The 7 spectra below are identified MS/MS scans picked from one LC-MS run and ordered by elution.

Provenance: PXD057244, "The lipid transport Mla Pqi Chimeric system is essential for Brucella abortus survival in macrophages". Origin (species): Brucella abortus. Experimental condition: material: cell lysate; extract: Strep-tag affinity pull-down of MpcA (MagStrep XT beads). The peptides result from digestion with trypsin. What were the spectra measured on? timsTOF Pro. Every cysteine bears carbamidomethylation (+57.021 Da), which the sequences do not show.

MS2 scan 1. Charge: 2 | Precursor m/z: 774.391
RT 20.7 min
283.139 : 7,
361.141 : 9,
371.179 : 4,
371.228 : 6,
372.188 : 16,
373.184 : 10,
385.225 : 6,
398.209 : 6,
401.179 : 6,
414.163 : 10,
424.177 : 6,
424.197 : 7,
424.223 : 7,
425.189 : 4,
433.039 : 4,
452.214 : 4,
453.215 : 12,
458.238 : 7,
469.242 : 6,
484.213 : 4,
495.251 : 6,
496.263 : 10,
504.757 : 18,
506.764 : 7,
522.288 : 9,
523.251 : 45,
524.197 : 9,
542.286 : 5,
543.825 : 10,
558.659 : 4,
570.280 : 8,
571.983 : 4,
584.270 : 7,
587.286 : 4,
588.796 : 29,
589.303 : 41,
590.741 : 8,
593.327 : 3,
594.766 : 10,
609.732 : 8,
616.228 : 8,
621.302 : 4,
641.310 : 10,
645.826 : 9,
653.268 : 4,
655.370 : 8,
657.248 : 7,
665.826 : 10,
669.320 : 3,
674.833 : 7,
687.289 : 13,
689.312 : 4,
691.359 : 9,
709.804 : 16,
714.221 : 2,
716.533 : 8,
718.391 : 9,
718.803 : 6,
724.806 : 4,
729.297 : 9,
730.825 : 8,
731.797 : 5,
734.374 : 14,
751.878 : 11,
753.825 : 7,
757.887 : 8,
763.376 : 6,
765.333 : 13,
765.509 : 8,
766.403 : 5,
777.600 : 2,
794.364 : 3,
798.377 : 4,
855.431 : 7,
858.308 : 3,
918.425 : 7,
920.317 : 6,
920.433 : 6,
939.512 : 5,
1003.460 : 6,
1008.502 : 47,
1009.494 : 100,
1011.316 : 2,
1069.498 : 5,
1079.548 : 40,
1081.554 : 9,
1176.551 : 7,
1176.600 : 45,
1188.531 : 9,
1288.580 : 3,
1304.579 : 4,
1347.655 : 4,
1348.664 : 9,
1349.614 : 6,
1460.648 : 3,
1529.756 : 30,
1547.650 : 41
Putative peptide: VTGNPAPGYTSGDAIK (highly likely, 90%)
Taxon: Brucella abortus
Order not shown by the fragments: V1-T2, P7-Y9, T10-A14, I15-K16
Identified fragments:
m/z 283.139: NPA internal
m/z 372.188: b4
m/z 452.214: b5-NH3
m/z 469.242: b5
m/z 504.757: y10^2
m/z 523.251: b6-NH3
m/z 587.286: PAPGYT internal
m/z 588.796: y12^2
m/z 589.303: y12^2 isotope
m/z 645.826: y13^2
m/z 665.826: y14-NH3^2
m/z 691.359: y7
m/z 1008.502: y10
m/z 1079.548: y11
m/z 1176.600: y12
m/z 1288.580: b14
m/z 1347.655: y14

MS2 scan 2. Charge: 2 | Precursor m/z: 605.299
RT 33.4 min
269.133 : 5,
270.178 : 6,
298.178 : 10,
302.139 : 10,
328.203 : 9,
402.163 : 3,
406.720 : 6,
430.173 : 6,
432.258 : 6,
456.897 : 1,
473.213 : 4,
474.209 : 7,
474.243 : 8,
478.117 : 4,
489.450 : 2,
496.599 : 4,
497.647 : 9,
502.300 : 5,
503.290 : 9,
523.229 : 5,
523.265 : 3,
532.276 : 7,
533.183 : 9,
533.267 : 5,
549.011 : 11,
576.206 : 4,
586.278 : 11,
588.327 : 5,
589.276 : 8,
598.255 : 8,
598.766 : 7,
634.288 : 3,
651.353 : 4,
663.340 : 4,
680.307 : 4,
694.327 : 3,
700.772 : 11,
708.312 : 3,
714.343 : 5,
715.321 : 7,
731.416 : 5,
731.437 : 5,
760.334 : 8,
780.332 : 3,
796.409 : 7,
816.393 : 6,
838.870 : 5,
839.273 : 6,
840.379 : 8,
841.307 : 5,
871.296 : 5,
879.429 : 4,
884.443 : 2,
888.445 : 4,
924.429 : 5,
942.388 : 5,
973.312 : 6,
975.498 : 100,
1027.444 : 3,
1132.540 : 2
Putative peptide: FSPM[Oxidation]DIAGISR (highly likely, 90%)
Taxon: Brucella abortus
Order not shown by the fragments: F1-S2, P3-M4, D5-I6, G8-R11
Identified fragments:
m/z 432.258: y4
m/z 503.290: y5
m/z 576.206: b5-H2O
m/z 714.343: b7-CH4SO
m/z 731.416: y7
m/z 760.334: b7-H2O
m/z 975.498: y9

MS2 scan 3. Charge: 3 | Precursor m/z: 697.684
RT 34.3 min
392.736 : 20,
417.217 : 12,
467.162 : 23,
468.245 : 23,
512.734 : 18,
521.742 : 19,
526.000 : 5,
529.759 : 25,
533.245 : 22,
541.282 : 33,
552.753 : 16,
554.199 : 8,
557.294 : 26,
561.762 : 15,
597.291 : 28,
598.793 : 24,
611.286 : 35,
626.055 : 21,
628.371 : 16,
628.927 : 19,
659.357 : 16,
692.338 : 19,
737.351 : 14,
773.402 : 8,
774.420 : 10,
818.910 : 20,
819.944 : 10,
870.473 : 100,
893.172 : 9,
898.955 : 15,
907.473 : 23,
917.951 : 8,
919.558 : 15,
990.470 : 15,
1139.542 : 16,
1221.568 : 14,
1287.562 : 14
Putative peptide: YGGQM[Oxidation]KPTWGVPVEEIQR (highly likely, 90%)
Taxon: Brucella abortus
Order not shown by the fragments: Y1-G3, Q4-W9, V13-R18
Identified fragments:
m/z 533.245: b9^2
m/z 552.753: b10-H2O^2
m/z 561.762: b10^2
m/z 611.286: b11^2
m/z 773.402: y6
m/z 870.473: y7
m/z 898.955: y15-NH3^2
m/z 907.473: y15^2
m/z 1221.568: b11

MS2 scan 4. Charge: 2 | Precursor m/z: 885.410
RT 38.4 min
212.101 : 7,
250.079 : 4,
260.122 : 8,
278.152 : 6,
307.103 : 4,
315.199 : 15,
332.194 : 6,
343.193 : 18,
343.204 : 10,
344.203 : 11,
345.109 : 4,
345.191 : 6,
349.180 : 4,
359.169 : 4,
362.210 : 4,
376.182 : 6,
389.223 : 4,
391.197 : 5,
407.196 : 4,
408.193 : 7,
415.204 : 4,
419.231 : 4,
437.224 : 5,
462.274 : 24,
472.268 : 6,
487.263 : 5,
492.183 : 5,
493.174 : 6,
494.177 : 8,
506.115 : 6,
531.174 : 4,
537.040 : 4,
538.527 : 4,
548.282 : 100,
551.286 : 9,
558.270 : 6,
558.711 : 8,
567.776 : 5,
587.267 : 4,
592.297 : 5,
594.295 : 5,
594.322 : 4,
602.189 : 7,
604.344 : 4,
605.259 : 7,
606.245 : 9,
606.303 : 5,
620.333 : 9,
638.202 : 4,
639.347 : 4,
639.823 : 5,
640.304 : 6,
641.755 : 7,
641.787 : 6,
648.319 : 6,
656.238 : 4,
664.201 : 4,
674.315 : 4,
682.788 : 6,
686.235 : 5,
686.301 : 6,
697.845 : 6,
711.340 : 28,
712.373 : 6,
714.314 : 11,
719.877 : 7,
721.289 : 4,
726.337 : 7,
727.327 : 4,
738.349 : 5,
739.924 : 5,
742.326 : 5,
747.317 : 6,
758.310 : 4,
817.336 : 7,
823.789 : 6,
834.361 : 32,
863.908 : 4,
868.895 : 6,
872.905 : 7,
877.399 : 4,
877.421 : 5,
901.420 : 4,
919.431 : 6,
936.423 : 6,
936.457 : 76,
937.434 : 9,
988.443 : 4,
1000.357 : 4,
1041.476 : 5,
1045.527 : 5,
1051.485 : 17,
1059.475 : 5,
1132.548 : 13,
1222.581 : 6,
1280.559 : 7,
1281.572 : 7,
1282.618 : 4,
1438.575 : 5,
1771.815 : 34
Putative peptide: ASAIFDNDPQYPFER (highly likely, 90%)
Taxon: Brucella abortus
Order not shown by the fragments: A1-I4, D6-N7, P9-Q10, P12-R15
Identified fragments:
m/z 212.101: b3-H2O
m/z 332.194: AIF internal
m/z 343.193: b4
m/z 408.193: YPF internal
m/z 419.231: SAIF internal
m/z 548.282: y4
m/z 711.340: y5
m/z 714.314: y11^2
m/z 817.336: b8-NH3
m/z 834.361: b8
m/z 919.431: y7-NH3
m/z 936.457: y7
m/z 1051.485: y8
m/z 1059.475: b10
m/z 1280.559: y10
m/z 1281.572: y10 isotope

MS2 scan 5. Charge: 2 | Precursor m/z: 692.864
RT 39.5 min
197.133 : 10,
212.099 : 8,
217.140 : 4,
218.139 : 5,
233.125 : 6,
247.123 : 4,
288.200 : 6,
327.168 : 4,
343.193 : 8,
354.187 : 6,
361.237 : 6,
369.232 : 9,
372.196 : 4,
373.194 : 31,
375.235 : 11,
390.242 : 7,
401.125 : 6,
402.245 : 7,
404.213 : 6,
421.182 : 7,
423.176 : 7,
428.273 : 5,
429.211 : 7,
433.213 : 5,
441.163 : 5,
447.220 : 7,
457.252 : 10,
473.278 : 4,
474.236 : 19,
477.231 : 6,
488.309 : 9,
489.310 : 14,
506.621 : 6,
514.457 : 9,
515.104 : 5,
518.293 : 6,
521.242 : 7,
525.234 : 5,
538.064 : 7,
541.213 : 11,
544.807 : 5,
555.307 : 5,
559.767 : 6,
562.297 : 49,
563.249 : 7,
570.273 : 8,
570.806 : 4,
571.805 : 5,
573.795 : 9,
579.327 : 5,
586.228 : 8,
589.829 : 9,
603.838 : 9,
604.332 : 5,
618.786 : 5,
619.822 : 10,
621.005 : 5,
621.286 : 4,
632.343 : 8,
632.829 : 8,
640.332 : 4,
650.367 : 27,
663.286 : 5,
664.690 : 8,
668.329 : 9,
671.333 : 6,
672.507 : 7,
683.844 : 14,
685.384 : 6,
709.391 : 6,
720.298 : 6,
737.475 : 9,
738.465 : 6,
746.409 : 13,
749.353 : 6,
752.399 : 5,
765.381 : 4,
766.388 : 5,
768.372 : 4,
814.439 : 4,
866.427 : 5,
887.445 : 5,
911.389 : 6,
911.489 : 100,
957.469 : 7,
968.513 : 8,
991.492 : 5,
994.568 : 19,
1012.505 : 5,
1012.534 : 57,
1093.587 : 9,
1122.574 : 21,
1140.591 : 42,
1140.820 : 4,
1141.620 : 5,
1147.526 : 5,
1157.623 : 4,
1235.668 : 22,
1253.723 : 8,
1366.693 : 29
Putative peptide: MIQTPYYLIDK (almost certain, 99%)
Taxon: Brucella abortus
Order not shown by the fragments: M1-I2, L8-K11
Identified fragments:
m/z 217.140: a2
m/z 327.168: QTP internal
m/z 373.194: b3
m/z 390.242: YLI internal
m/z 474.236: b4
m/z 488.309: y4
m/z 525.234: TPYY internal
m/z 562.297: y9-NH3^2
m/z 570.806: y9^2
m/z 765.381: PYYLID internal
m/z 814.439: y6
m/z 911.489: y7
m/z 1012.534: y8
m/z 1122.574: y9-H2O
m/z 1140.591: y9
m/z 1235.668: y10-H2O

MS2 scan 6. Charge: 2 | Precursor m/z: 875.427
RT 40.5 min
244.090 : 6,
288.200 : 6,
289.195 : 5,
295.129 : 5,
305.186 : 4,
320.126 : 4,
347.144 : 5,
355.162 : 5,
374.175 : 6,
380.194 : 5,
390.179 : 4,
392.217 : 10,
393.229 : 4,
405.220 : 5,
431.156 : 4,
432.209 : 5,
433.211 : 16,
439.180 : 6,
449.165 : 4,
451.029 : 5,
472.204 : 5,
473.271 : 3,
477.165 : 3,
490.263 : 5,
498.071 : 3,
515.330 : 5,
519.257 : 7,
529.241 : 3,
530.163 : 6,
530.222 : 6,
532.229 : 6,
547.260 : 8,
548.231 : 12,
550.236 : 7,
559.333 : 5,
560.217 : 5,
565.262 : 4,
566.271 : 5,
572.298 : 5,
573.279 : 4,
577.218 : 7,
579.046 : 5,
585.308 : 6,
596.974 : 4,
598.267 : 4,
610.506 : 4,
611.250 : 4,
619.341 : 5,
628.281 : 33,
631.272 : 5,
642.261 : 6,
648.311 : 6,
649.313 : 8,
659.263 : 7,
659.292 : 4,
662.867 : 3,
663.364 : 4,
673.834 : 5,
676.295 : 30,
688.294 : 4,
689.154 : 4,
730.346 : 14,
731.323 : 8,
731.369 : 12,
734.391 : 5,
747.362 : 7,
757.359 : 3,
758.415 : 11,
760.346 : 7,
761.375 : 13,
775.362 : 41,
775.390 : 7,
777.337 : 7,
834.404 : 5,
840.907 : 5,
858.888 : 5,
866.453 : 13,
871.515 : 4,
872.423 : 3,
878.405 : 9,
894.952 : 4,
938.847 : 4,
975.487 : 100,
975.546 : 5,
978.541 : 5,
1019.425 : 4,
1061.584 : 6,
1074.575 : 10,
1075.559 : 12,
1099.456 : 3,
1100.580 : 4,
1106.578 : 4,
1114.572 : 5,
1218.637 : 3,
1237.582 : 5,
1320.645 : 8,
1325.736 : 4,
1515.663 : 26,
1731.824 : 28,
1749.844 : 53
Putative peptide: VEGFDQVPFGDEAALR (almost certain, 99%)
Taxon: Brucella abortus
Order not shown by the fragments: V1-E2, G3-F4, G10-A14, L15-R16
Identified fragments:
m/z 288.200: y2
m/z 320.126: GFD internal
m/z 433.211: b4
m/z 449.165: EGFD internal
m/z 530.222: b5-H2O
m/z 548.231: b5
m/z 659.263: b6-NH3
m/z 676.295: b6
m/z 731.369: y7
m/z 757.359: b7-H2O
m/z 761.375: y14^2
m/z 775.362: b7
m/z 872.423: b8
m/z 975.487: y9
m/z 1074.575: y10
m/z 1749.844: p

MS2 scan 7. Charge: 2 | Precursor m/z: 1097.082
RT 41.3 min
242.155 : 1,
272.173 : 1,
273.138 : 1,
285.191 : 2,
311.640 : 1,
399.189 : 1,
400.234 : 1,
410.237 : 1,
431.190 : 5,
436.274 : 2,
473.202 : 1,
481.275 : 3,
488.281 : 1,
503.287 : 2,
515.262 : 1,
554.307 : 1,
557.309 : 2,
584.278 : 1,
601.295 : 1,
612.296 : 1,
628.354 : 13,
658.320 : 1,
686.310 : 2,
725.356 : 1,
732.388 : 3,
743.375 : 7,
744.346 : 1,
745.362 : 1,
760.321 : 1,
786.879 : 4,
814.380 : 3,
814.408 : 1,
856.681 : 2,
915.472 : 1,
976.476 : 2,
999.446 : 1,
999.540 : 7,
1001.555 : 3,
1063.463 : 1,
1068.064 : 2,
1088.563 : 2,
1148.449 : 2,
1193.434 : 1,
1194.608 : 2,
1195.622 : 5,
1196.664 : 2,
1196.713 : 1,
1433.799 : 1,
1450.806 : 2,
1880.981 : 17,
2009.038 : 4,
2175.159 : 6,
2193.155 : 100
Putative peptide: LAGAPAFDPGTPVPGLTQDQLK (highly likely, 90%)
Taxon: Brucella abortus
Order not shown by the fragments: L1-A2, P9-V13, P14-L16, T17-Q18, D19-K22
Identified fragments:
m/z 242.155: b3
m/z 410.237: b5
m/z 473.202: TQDQ internal
m/z 481.275: b6
m/z 503.287: y4
m/z 628.354: b7
m/z 725.356: b8-H2O
m/z 732.388: y6
m/z 743.375: b8
m/z 999.540: y9
m/z 1088.563: p-NH3^2
m/z 1194.608: b13
m/z 1450.806: y14
m/z 1880.981: y18
m/z 2009.038: y20
m/z 2193.155: p